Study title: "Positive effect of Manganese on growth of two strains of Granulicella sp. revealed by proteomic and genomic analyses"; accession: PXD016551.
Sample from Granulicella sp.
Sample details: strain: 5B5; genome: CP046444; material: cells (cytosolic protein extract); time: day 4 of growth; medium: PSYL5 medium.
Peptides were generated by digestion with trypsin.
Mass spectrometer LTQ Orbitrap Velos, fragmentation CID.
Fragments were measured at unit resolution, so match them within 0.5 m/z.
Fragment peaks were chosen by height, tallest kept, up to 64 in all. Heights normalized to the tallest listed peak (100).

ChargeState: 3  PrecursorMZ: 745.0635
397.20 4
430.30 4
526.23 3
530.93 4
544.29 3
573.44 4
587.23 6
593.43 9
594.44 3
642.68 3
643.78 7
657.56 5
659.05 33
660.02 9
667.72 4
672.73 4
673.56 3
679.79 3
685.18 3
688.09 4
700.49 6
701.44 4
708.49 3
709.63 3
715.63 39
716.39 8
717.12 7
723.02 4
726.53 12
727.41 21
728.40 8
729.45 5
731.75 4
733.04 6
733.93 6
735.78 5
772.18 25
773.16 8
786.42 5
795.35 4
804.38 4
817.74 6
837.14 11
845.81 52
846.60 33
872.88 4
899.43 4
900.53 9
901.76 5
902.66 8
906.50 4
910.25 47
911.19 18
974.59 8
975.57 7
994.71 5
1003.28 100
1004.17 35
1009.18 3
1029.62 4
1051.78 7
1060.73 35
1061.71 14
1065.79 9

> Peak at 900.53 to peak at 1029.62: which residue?
A residue mass of 129.04, that of glutamate (E), matches the observed gap of 129.09.

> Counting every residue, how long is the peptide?
Residues: 19.

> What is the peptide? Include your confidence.
LDGEEFLIMREEEVLGILK
Estimated confidence: 99%
Competing matches: none close

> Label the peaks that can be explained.
397.20 [b4-H2O], 430.30 [y4], 544.29 [b5], 593.43 [y10²⁺], 659.05 [y11²⁺], 715.63 [y12²⁺], 772.18 [y13²⁺], 804.38 [b7], 837.14 [b14-H2O²⁺ or y14-NH3²⁺], 845.81 [y14²⁺ or b14²⁺], 899.43 [b8-H2O], 900.53 [y8], 910.25 [y15²⁺], 974.59 [y16²⁺], 1003.28 [y17²⁺], 1029.62 [y9], 1060.73 [y18²⁺]

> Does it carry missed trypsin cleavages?
Total missed: 1 (after R10).

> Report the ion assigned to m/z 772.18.
For m/z 772.18, the assignment is y13²⁺: the last 13 residues (LIMREEEVLGILK), charge 2+.

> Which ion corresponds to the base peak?
That's y17²⁺ at m/z 1003.28, in other words the last 17 residues (GEEFLIMREEEVLGILK), charge 2+.